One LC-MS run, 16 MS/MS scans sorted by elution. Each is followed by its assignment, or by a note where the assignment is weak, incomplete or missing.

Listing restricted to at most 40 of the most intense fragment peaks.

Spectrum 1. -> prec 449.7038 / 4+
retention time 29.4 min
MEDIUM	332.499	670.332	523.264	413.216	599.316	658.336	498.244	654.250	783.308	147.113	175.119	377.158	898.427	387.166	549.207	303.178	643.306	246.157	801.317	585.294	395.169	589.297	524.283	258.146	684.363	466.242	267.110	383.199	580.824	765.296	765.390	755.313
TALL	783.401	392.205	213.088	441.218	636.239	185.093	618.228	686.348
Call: EQHN[+0.9840]GSFPDPSSVHEK
Confidence: 95%
Other candidates: none
Mods: deamidation on N4; Precursor error: +2.9 ppm; Explained intensity: 66%; Bonds covered: 9 of 15; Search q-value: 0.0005; Precursor neutral mass: 1794.786 Da; Residues the ladder does not order: E1-H3, N4-S6, S12-V13, H14-E15
Explained peaks:
783.401 → y_7
392.205 → y_7++
213.088 → internal-PD
636.239 → b_6-H2O
185.093 → internal-PS
686.348 → y_6
332.499 → y_9+++
413.216 → y_3
599.316 → y_5
498.244 → y_9++
654.250 → b_6
783.308 → b_7-H2O
147.113 → y_1
377.158 → b_3-H2O
898.427 → y_8
549.207 → b_5-H2O
801.317 → b_7
395.169 → b_3
258.146 → y_2-H2O
267.110 → internal-HE
383.199 → y_7-H2O++
765.390 → y_7-H2O

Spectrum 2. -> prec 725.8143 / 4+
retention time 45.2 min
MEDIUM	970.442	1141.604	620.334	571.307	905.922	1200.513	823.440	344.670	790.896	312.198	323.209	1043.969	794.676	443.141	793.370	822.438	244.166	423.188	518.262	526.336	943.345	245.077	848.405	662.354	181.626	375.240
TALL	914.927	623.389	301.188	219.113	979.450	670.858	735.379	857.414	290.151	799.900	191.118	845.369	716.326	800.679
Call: FAALDS[+79.9663]EEEDDEETTEEKEPPKPGK
Confidence: 98%
Other candidates: none
Mods: phosphorylation on S6; Precursor error: +3.8 ppm; Explained intensity: 80%; Bonds covered: 14 of 24; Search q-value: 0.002; Source protein: ATP-binding cassette sub-family F member 1 (Abcf1, A0A9J7J6T0); Precursor neutral mass: 2899.228 Da; Residues the ladder does not order: F1-A2, L4-D5, S6-E7, T15-E19, P21-K22, P23-K25
Explained peaks:
914.927 → y_16++
623.389 → y_6
301.188 → y_3
219.113 → b_2
979.450 → y_17++
670.858 → y_12++
735.379 → y_13++
857.414 → y_15++
290.151 → b_3
799.900 → y_14++
191.118 → a_2
845.369 → b_8-H3PO4
716.326 → b_7-H3PO4
970.442 → y_17-H2O++
620.334 → y_11++
905.922 → y_16-H2O++
1200.513 → y_21-H3PO4++
790.896 → y_14-H2O++
312.198 → y_6++
323.209 → internal-PPK
1043.969 → y_18++
518.262 → b_5
526.336 → y_5
943.345 → b_8
245.077 → internal-ED
848.405 → y_15-H2O++

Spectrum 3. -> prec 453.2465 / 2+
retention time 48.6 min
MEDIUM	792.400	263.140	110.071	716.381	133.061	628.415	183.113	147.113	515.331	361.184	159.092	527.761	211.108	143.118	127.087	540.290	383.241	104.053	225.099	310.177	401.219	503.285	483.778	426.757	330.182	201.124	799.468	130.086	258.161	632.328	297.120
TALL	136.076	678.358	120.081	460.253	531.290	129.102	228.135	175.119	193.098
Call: LNFAVAS[+27.9949]R
Confidence: 90%
Other candidates: none
Mods: formylation on S7; Precursor error: +2.0 ppm; Explained intensity: 38%; Bonds covered: 6 of 7; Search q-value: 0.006; Precursor neutral mass: 904.478 Da; Residues the ladder does not order: A6-S7
Explained peaks:
678.358 → y_6
120.081 → Imm-F
460.253 → y_4
531.290 → y_5
228.135 → b_2
175.119 → y_1
792.400 → y_7
361.184 → y_3
211.108 → b_2-NH3

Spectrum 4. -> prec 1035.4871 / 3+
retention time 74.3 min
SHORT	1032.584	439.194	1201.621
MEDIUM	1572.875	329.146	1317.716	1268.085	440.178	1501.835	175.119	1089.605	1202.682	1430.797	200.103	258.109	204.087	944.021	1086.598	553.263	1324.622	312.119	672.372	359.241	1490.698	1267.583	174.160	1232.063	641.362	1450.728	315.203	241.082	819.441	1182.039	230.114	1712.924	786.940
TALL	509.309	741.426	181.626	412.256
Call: QEAQLATGASTHGMMVC[+57.0215]EDGPIFYPPPAK via the M+1 peak
Confidence: 90%
Other candidates: none
Mods: carbamidomethylation on C17; Explained intensity: 52%; Bonds covered: 12 of 28; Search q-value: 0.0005; Precursor neutral mass: 3103.439 Da (M+1 peak); Residues the ladder does not order: Q1-E2, Q4-L5, T7-V16, C17-E18, G20-I22, P27-K29
Explained peaks:
509.309 → y_5
412.256 → y_4
329.146 → b_3
1268.085 → y_24++ M+1
440.178 → b_4-NH3
200.103 → internal-AQ
258.109 → b_2
1086.598 → y_10
553.263 → b_5-NH3
312.119 → b_3-NH3
672.372 → y_6
1490.698 → y_13
1267.583 → y_24++
1232.063 → y_23++
315.203 → y_3
241.082 → b_2-NH3
819.441 → y_7
230.114 → a_2
439.194 → b_4-H2O
1201.621 → y_11

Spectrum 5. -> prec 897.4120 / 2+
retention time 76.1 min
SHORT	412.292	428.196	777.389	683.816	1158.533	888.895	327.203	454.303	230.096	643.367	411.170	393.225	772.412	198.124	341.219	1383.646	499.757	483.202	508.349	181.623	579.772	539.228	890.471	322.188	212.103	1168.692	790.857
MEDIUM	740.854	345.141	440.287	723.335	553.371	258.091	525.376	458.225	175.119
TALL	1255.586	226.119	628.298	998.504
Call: C[+39.9949]GLPQPC[+57.0215]PEEHLAFR
Confidence: 70%
Other candidates: none
Precursor neutral mass: 1792.809 Da
Explained peaks:
1255.586 → y_10
226.119 → internal-PQ
628.298 → y_10++
998.504 → y_8
740.854 → y_12++
258.091 → internal-PC[+57.0215]
175.119 → y_1
683.816 → y_11-NH3++
1158.533 → y_9
888.895 → p-NH3++
230.096 → internal-PC[+57.0215]-CO
643.367 → y_5
411.170 → b_4
393.225 → y_3
772.412 → y_6
198.124 → internal-PQ-CO
1383.646 → y_11
499.757 → y_8++
483.202 → internal-PQPC[+57.0215]
579.772 → y_9++
539.228 → b_5
322.188 → y_2

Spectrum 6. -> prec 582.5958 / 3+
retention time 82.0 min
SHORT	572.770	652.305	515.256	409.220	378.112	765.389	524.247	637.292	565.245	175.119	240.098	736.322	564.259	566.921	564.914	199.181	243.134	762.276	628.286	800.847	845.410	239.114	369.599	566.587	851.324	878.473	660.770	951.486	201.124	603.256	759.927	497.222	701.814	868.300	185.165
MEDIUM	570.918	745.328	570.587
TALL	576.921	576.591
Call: QQSEEDLLLQDFSR and a calcium ion in place of two protons (+37.947 Da), position not fixed by the fragments
Confidence: 90%
Other candidates: none
Source protein: Translocon-associated protein subunit gamma (Ssr3, A0A3L7IIR3); Precursor neutral mass: 1744.766 Da
Explained peaks:
576.921 → p-NH3+++
576.591 → p-H2O+++
745.328 → y_12++
572.770 → y_9++
652.305 → y_5
409.220 → y_3
765.389 → y_6
524.247 → y_4
637.292 → y_10++
175.119 → y_1
240.098 → b_2-NH3
736.322 → y_12-H2O++
564.259 → y_9-NH3++
628.286 → y_10-H2O++
800.847 → y_13-NH3++
239.114 → b_2-H2O
878.473 → y_7
497.222 → y_12+++
701.814 → y_11++
868.300 → b_7

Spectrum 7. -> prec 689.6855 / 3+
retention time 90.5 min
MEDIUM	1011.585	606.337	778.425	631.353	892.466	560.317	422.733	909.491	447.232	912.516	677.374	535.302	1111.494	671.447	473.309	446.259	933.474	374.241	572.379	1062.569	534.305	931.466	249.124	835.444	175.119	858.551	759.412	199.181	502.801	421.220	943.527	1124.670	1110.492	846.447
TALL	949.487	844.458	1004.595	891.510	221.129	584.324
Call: LGNDFMGITLASSQAISNAR via the M+1 peak
Confidence: 90%
Other candidates: none
Mods: none; Explained intensity: 13%; Bonds covered: 7 of 19; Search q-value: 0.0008; Source protein: Glyoxalase domain-containing protein 4 (Glod4, G3HTG9); Precursor neutral mass: 2066.035 Da (M+1 peak); Residues the ladder does not order: L1-A11, S17-A19
Explained peaks:
631.353 → y_6
560.317 → y_5
447.232 → y_4
933.474 → y_9
175.119 → y_1
759.412 → y_7
846.447 → y_8

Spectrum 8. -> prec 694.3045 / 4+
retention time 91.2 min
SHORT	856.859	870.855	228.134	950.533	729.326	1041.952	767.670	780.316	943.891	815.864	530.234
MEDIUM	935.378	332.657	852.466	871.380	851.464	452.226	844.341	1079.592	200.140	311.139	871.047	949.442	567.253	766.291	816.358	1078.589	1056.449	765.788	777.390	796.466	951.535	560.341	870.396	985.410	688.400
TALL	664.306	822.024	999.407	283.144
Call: YFYDQC[+57.0215]PAVAGYGPIEQLPDYNR with a calcium ion in place of two protons (+37.947 Da) (unlocalised)
Confidence: 40%
Other candidates: none
Precursor neutral mass: 2773.189 Da
Explained peaks:
664.306 → y_5
283.144 → a_2
332.657 → y_5++
452.226 → y_3
311.139 → b_2
949.442 → y_17++
567.253 → y_4
816.358 → y_14++ M+1
777.390 → y_6
228.134 → internal-VAG
815.864 → y_14++

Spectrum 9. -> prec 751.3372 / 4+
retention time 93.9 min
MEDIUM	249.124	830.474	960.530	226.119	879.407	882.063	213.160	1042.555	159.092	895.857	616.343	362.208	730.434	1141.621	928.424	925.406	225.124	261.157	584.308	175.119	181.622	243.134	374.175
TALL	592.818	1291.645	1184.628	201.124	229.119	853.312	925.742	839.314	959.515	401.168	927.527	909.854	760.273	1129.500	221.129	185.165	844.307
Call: VEMGTSSQNDVDMSWIPQETLNQINK with a calcium ion in place of two protons (+37.947 Da); the site is not settled
Confidence: 40%
Other candidates: none
Precursor neutral mass: 3001.320 Da
Explained peaks:
592.818 → y_10++
1184.628 → y_10
201.124 → a_2
229.119 → b_2
959.515 → y_8
830.474 → y_7
159.092 → Imm-W
616.343 → y_5
261.157 → y_2
584.308 → y_10-NH3++

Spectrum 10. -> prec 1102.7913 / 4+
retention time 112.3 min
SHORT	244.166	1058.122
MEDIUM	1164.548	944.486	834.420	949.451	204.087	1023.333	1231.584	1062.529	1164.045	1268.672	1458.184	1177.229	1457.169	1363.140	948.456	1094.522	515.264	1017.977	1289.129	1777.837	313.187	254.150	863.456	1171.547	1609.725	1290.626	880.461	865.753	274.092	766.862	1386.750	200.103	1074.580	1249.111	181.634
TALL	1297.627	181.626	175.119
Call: ASIGAGFIYPLVGTM[+15.9949]STMPGLPTRPC[+57.0215]FYDIDLDTETEQVK via the M+1 peak
Confidence: 75%
Other candidates: ASIGAGFIYP[+15.9949]LVGTMSTMPGLPTRPC[+57.0215]FYDIDLDTETEQVK via the M+1 peak 5%; ASIGAGFIYPLVGTMSTM[+15.9949]PGLPTRPC[+57.0215]FYDIDLDTETEQVK via the M+1 peak 5%
Source protein: Monofunctional C1-tetrahydrofolate synthase, mitochondrial (Mthfd1l, G3GU10); Precursor neutral mass: 4407.136 Da (M+1 peak)
Explained peaks under the best match:
1297.627 → y_22++
1164.548 → y_19++ M+1
834.420 → y_7
949.451 → y_8
1062.529 → y_9
1164.045 → y_19++
1457.169 → y_25++
1363.140 → y_23++
1289.129 → y_22-NH3++
254.150 → b_3-H2O
1609.725 → y_28++
1290.626 → y_11
880.461 → b_9
1249.111 → y_21++
244.166 → a_3

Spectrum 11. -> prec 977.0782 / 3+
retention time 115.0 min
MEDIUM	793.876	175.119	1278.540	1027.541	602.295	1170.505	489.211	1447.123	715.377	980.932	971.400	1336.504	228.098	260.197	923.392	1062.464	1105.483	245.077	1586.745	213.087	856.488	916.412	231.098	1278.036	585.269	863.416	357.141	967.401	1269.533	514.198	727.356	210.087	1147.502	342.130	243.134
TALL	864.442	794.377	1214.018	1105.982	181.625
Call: GSTEESESYEEDPYLVVNPNYLLED + a calcium ion in place of two protons (+37.947 Da) (site open)
Confidence: 40%
Other candidates: none
Precursor neutral mass: 2928.213 Da
Explained peaks:
971.400 → p-NH3+++
228.098 → b_3-H2O
1586.745 → y_13
357.141 → b_4-H2O

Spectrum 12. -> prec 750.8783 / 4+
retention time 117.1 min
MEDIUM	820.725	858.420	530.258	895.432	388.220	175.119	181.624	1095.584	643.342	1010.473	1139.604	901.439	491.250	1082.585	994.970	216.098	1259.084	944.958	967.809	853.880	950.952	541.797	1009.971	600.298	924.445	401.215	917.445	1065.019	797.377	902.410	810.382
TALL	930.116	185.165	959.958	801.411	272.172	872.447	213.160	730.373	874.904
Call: VLSQLAEQLGEAEAAAELGPLAASLEEPR, carrying a calcium ion in place of two protons (+37.947 Da) at an undetermined site
Confidence: 40%
Other candidates: none
Precursor neutral mass: 2999.484 Da
Explained peaks:
185.165 → a_2
801.411 → y_7
272.172 → y_2
872.447 → y_8
213.160 → b_2
730.373 → y_6
530.258 → y_4
175.119 → y_1
643.342 → y_5
1010.473 → y_20++ M+1
1139.604 → y_11
1082.585 → y_10
216.098 → internal-SQ
541.797 → y_10++
1009.971 → y_20++
401.215 → y_3

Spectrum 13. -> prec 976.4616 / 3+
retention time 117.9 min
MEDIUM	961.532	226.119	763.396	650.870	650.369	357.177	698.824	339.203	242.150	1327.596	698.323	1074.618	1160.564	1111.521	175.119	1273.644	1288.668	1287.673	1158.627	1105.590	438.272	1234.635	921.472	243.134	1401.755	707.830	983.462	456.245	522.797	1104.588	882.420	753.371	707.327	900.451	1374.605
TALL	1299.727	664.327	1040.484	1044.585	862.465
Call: QVEVDAQQCMLEILDTAGTEQFTAMR
Confidence: 90%
Other candidates: none
Mods: none; Precursor error: +4.1 ppm; Explained intensity: 21%; Bonds covered: 10 of 25; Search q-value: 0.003; Source protein: small monomeric GTPase (Rap1b, G3GY22); Precursor neutral mass: 2926.363 Da; Residues the ladder does not order: Q1-E3, D5-E12, D15-T16, Q21-M25
Explained peaks:
1040.484 → y_9
357.177 → b_3
1327.596 → y_12
1111.521 → y_10
175.119 → y_1
983.462 → y_8
456.245 → b_4
882.420 → y_7
753.371 → y_6
1374.605 → b_12

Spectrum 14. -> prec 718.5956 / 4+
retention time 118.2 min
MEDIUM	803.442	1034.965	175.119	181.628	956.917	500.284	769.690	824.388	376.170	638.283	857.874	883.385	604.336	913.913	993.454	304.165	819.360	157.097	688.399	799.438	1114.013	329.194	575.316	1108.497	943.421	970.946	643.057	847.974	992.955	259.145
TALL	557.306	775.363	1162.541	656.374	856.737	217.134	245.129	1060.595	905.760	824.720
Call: GVFPFPEISQDELSEINQFVGPVER and a calcium ion in place of two protons (+37.947 Da), position not fixed by the fragments
Confidence: 40%
Other candidates: none
Precursor neutral mass: 2870.353 Da
Explained peaks:
557.306 → y_5
1162.541 → y_20++
656.374 → y_6
803.442 → y_7
175.119 → y_1
500.284 → y_4
993.454 → y_17++ M+1
304.165 → b_3
157.097 → b_2
1114.013 → y_19++
992.955 → y_17++

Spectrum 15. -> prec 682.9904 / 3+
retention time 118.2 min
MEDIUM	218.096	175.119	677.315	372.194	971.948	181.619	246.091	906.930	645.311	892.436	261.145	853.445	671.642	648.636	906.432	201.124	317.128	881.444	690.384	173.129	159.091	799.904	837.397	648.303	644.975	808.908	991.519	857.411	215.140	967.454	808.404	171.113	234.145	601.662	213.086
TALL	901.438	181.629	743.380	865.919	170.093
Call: NMADQIIQEIYSQIQSK + a calcium ion in place of two protons (+37.947 Da) (site open)
Confidence: 40%
Other candidates: none
Precursor neutral mass: 2045.949 Da
Explained peaks:
901.438 → y_15++
865.919 → y_14++
218.096 → a_2
677.315 → p-NH3+++
246.091 → b_2
645.311 → y_16+++ M+1
892.436 → y_15-H2O++
853.445 → y_7
317.128 → b_3
690.384 → y_6
644.975 → y_16+++
808.908 → y_13++ M+1
857.411 → y_14-NH3++
808.404 → y_13++
234.145 → y_2

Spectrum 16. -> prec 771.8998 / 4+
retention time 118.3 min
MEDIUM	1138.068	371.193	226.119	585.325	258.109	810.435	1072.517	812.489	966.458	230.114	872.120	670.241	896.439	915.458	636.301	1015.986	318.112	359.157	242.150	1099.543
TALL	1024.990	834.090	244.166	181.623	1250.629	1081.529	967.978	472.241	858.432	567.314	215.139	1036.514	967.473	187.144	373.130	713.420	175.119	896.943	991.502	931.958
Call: none found
Precursor neutral mass: 3083.570 Da

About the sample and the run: The analysed material came from Cricetulus griseus. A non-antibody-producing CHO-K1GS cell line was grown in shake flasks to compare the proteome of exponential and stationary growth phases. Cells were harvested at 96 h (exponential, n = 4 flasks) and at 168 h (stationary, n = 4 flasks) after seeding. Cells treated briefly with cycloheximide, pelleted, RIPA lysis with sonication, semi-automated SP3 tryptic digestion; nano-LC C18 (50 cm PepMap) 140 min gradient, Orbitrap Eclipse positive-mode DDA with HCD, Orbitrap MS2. The proteins had been digested by trypsin. Peptides were fragmented with HCD and the spectra were recorded on Orbitrap Eclipse.